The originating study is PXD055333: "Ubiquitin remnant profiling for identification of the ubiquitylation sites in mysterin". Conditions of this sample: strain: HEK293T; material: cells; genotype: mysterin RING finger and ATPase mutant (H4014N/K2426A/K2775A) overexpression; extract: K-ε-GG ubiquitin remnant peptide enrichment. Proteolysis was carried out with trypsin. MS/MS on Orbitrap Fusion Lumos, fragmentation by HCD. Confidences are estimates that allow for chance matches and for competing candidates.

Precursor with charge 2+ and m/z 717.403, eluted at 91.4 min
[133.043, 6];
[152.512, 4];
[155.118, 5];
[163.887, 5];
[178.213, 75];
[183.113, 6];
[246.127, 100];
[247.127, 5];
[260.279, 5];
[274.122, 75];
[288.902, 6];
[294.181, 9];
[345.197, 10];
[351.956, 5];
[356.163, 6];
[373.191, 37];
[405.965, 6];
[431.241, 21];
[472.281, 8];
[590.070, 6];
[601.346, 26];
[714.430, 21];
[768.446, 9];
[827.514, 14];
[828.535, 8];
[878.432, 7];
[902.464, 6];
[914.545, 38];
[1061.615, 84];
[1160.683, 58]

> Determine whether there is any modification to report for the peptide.
Yes, report carbamidomethylation on C1.

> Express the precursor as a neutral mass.
That works out to 1432.791 Da: (m/z − 1.00728) × 2.

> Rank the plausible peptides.
C(cam)LVFSLIGLHFK
Estimated confidence: confident, 99%
Alternative assignments: -

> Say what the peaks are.
133.043 = a1 | 246.127 = a2 | 274.122 = b2 | 294.181 = y2 | 345.197 = a3 | 373.191 = b3 | 431.241 = y3 | 601.346 = y5 | 714.430 = y6 | 827.514 = y7 | 914.545 = y8 | 1061.615 = y9 | 1160.683 = y10

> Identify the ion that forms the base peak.
For m/z 246.127, the assignment is a2: the first 2 residues (CL), charge 1+, minus CO.

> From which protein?
Protein mago nashi homolog 2 (MAGOHB, Q96A72), residues 133 to 144 (other genes whose proteins hold it: 1).

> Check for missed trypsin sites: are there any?
No site was missed.

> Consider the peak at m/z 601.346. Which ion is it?
Assignment for m/z 601.346: y5, i.e. the last 5 residues (GLHFK), charge 1+.